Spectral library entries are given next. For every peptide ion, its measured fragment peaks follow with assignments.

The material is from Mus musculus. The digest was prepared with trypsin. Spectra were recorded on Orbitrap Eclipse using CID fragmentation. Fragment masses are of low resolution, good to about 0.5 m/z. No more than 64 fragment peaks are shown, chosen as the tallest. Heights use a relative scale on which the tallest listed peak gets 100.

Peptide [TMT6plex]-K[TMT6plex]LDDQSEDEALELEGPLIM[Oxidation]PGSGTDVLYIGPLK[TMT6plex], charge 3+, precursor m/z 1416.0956
586.48	7	y3
643.38	33	y4
644.43	12	y4 iso1
695.57	13	b8^2
756.43	13	y5
757.53	9	?
795.78	8	b10^2
815.46	10	b3
823.50	10	y14^2
824.41	10	?
852.10	9	b11^2
916.27	11	b12^2
917.14	20	?
919.51	14	y6
920.70	12	?
930.40	16	b4
931.59	8	b4 iso1
972.90	7	b13^2
973.73	13	?
1032.59	11	y7
1033.63	8	y7 iso1
1037.86	47	b14^2
1038.91	10	?
1059.00	29	y18^2
1065.94	14	b15^2
1066.87	22	?
1087.41	29	y19^2
1088.37	8	?
1131.75	7	y8
1132.89	7	?
1157.46	8	?
1171.58	55	b17^2
1209.24	8	?
1214.24	14	?
1228.19	100	?
1269.48	10	?
1270.36	8	?
1292.38	7	?
1301.48	81	b19^2
1302.35	57	?
1384.90	8	?
1389.57	14	b8
1395.38	18	?
1549.87	7	?
1558.64	9	b25^2
1559.76	7	?
1608.43	10	?
1645.79	37	y14
1646.80	74	?
1647.88	38	?
1665.16	24	?
1702.72	8	b11
1729.93	7	?
1746.64	19	?
1792.80	20	y15
1793.81	32	b29-18^2 or b29-17^2
1794.84	27	?
1803.17	49	?
1804.10	10	?
1831.70	17	b12
1832.75	12	b12 iso1
1833.92	7	?
1936.93	10	?
1945.93	12	?
Posterior probability: 0.99

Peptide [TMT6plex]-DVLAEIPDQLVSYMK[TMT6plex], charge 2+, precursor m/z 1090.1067
345.16	7	b1
376.22	8	y1
444.43	15	?
557.32	17	b3
628.34	17	b4
629.29	8	b4 iso1
729.41	9	a5
757.37	85	y4 or b5
758.48	39	?
759.40	6	?
843.46	7	?
846.46	13	?
856.30	12	y5
870.43	64	b6
871.38	43	b6 iso1
915.96	6	?
919.65	9	?
962.61	6	?
977.27	11	?
991.23	7	?
996.41	6	?
1009.68	7	?
1018.16	8	?
1025.22	7	?
1026.46	13	?
1032.37	9	?
1033.51	6	?
1034.38	16	?
1041.42	6	?
1044.38	6	?
1046.49	7	?
1047.47	8	?
1052.60	14	?
1054.90	17	?
1057.76	17	?
1058.57	10	?
1059.40	9	?
1060.13	7	?
1061.51	7	?
1062.85	17	?
1064.83	6	?
1065.85	10	?
1068.29	7	?
1069.57	29	?
1072.66	31	?
1075.93	6	?
1097.50	6	y7
1098.70	8	?
1146.44	8	?
1170.50	15	?
1171.34	8	?
1238.46	7	?
1298.81	11	?
1309.60	55	y9
1310.63	100	?
1311.71	14	?
1422.67	17	y10 or b11
1423.81	32	?
1447.51	11	?
1520.79	7	?
1524.49	8	?
1552.88	13	?
1623.77	16	?
1736.66	8	?
Posterior probability: 0.99

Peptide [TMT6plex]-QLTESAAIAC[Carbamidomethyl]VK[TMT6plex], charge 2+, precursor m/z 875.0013
376.23	8	y1
627.31	5	?
635.31	7	y3
638.88	8	?
701.38	8	b4
706.03	9	?
706.55	7	y4
711.36	4	?
739.67	10	?
740.53	6	?
773.40	5	?
793.99	7	?
794.72	8	?
801.27	5	?
801.94	10	?
803.57	4	?
805.17	5	?
808.96	7	?
811.46	6	?
819.53	8	y5
821.07	6	?
821.92	4	?
829.34	4	?
830.14	8	?
831.19	7	?
834.63	9	?
837.53	7	?
839.20	14	?
841.38	4	b6-18
842.93	80	?
843.84	5	?
844.22	4	?
845.26	28	?
847.69	26	?
848.53	5	?
852.60	10	?
853.47	33	?
854.42	6	?
855.10	8	?
856.55	5	?
857.28	19	?
858.92	100	?
860.06	9	?
860.77	6	?
863.37	18	?
864.25	7	?
866.03	24	p-18^2
890.44	4	y6
930.51	10	b7
955.03	5	?
967.44	4	?
1038.73	5	?
1040.92	5	?
1041.75	4	?
1043.43	10	b8
1048.40	10	y8
1114.80	5	?
1159.37	5	?
1191.36	10	?
1278.79	5	y10
1322.20	4	?
1373.38	5	?
1391.67	7	y11
1591.90	5	?
Posterior probability: 0.99

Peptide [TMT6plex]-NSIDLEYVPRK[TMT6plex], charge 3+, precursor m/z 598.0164
230.14	30	?
361.16	11	?
362.18	13	?
376.20	34	y1
377.25	11	y1 iso1
446.42	90	y5^2
468.47	15	?
488.35	35	?
498.51	9	?
504.82	11	?
509.20	23	?
512.80	11	?
522.03	11	?
523.39	10	?
525.20	15	?
527.36	19	?
531.02	14	?
544.12	11	b3
544.97	12	?
555.31	19	?
558.66	14	?
559.92	10	?
562.06	11	?
567.01	100	?
567.76	64	y7^2
570.38	47	?
575.38	15	?
576.31	31	?
577.32	29	?
580.31	47	?
581.29	18	?
582.32	37	b8^2
583.09	15	?
583.76	16	?
584.57	17	?
585.95	34	?
587.08	32	?
588.65	69	?
589.44	65	?
591.74	12	?
592.21	22	p-18^3
612.32	24	y3-17
625.05	9	y8^2
644.40	10	?
654.09	24	?
654.81	12	?
659.22	53	b4
682.73	16	?
683.45	17	?
708.51	46	?
717.67	10	?
718.20	11	?
720.35	13	?
725.05	16	y10^2
745.17	9	?
753.06	11	?
773.01	11	?
781.95	16	?
809.49	19	?
817.93	59	?
819.16	68	?
820.21	12	?
901.40	32	b6
908.41	12	?
Posterior probability: 0.90

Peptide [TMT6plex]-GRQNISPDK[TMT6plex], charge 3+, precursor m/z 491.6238
222.17	2	?
230.29	11	?
285.95	2	?
294.72	18	y3^2
312.00	2	?
312.95	2	?
334.73	7	?
338.24	4	y4^2
343.27	10	b4^2
360.01	2	?
363.67	2	?
364.46	2	?
368.71	4	?
376.31	39	y1
377.33	5	y1 iso1
385.83	16	y5-18^2
391.16	5	?
399.74	9	b5^2
401.29	2	?
404.71	1	?
408.69	3	?
412.20	2	?
414.23	2	?
420.98	3	?
426.21	7	?
428.15	5	?
429.17	6	?
431.31	3	?
434.64	9	b6-18^2 or b6-17^2
443.30	30	b2 or b6^2
459.48	13	?
470.59	3	?
471.41	1	?
474.24	3	?
475.76	2	?
476.60	2	?
477.61	2	?
480.26	5	?
481.76	20	?
482.93	3	?
485.88	24	p-18^3
500.48	3	?
513.43	1	?
530.18	3	?
540.19	1	?
549.35	65	b8^2
554.18	2	?
558.41	22	?
588.30	44	y3
589.27	7	y3 iso1
613.75	3	?
622.44	8	?
649.51	10	?
650.98	6	?
657.29	2	?
658.55	100	?
659.91	43	?
668.46	15	?
673.79	2	?
675.53	21	y4
781.47	3	?
788.35	2	y5
868.54	3	?
885.38	3	?
Posterior probability: 0.99